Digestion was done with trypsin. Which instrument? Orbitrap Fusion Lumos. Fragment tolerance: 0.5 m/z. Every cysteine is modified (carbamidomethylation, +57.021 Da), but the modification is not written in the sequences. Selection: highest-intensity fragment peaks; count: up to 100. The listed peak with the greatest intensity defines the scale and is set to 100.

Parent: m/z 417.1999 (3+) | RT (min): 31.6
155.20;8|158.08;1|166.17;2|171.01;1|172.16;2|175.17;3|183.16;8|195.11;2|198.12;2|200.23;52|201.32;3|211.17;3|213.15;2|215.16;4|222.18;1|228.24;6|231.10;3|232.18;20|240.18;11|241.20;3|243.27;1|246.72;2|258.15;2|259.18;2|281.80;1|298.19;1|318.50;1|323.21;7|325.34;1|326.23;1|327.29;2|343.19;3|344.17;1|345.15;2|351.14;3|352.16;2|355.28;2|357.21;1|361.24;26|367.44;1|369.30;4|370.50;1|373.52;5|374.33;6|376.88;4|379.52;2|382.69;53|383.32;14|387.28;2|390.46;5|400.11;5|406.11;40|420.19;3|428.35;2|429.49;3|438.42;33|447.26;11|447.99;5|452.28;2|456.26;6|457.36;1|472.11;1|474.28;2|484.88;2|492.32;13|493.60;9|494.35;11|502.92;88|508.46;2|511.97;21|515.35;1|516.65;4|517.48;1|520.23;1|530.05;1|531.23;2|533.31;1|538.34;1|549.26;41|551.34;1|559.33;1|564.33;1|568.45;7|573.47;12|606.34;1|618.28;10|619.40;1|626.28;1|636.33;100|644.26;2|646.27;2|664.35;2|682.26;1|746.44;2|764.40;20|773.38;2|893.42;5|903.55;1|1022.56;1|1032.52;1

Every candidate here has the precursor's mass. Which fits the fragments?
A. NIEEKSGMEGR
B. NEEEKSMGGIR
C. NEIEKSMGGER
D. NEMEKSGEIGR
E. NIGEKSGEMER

A, namely NIEEKSGMEGR. Matching the b and y ions to the spectrum gives 20 for A, 8 for B, 13 for C, 11 for D and 8 for E.

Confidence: 99%
Labelled peaks: 175.17 = y1 | 232.18 = y2 | 361.24 = y3 | 492.32 = y4 | 549.26 = y5 | 636.33 = y6 | 764.40 = y7 | 382.69 = y7²⁺ | 893.42 = y8 | 447.26 = y8²⁺ | 511.97 = y9²⁺ | 568.45 = y10²⁺ | 228.24 = b2 | 351.14 = b6²⁺ | 215.16 = y2-NH3 | 343.19 = y3-H2O | 474.28 = y4-H2O | 618.28 = y6-H2O | 438.42 = y8-H2O²⁺ | 502.92 = y9-H2O²⁺ | 211.17 = b2-NH3 | 200.23 = a2 | 619.40 = y6-H2O+i